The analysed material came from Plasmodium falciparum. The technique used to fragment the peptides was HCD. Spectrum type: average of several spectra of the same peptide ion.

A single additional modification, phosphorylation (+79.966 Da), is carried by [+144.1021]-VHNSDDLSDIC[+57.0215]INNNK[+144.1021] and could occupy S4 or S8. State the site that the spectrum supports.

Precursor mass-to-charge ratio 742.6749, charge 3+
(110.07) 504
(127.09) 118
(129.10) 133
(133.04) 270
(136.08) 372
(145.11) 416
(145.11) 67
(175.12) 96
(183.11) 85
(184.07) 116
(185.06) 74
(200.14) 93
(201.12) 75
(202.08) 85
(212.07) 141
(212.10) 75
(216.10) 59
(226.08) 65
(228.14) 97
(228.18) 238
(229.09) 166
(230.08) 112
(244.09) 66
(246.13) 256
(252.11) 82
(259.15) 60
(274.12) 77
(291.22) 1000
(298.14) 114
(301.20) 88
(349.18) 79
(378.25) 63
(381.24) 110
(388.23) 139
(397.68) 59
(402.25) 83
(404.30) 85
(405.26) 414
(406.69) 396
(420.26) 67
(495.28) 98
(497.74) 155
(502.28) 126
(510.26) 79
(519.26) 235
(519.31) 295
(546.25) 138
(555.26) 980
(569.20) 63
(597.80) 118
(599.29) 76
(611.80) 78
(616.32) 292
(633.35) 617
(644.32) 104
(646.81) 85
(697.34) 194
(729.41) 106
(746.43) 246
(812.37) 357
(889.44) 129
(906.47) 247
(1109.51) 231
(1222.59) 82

The modification is assigned to S8: [+144.1021]-VHNSDDLS[+79.9663]DIC[+57.0215]INNNK[+144.1021]. b6++ at 406.69, b5 at 697.34 and b6 at 812.37 can be matched with the modification on S8, but not with it on S4.

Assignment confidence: confident
Interpreted peaks: 291.22 [y1], 555.26 [b9-H3PO4++], 633.35 [y4], 110.07 [immonium H], 145.11 [cleaved tag], 405.26 [y2], 406.69 [b6++], 812.37 [b6], 519.31 [y3], 616.32 [y4-NH3], 133.04 [immonium C(cam)], 246.13 [int. IC[+57.0215]-CO], 906.47 [y6], 746.43 [y5], 1109.51 [b9-H3PO4], 697.34 [b5], 229.09 [int. NN], 497.74 [b8-H3PO4++], 388.23 [y2-NH3], 889.44 [y6-NH3], 502.28 [y3-NH3], 184.07 [int. NS-H2O], 381.24 [b2], 729.41 [y5-NH3], 495.28 [b3], 228.14 [int. IN], 200.14 [int. IN-CO], 202.08 [int. NS], 252.11 [int. HN], 1222.59 [b10-H3PO4], 349.18 [b5++], 611.80 [b10-H3PO4++], 274.12 [int. IC[+57.0215]], 397.68 [b6-H2O++]